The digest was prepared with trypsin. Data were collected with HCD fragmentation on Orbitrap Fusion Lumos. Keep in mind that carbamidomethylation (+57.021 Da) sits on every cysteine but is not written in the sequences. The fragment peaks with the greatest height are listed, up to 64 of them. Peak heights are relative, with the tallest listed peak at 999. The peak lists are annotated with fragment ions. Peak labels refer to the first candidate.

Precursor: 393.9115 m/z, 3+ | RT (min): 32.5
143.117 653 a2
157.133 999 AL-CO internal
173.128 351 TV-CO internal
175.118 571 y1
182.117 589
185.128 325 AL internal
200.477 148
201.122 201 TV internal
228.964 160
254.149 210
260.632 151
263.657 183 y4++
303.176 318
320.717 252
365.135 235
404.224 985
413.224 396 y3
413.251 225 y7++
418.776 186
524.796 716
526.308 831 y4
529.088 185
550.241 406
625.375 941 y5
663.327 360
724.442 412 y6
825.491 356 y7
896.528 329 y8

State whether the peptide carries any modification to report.
None.

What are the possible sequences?
VALATVVLHTR (0.99)

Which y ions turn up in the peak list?
y1, y3, y4, y5, y6, y7 and y8.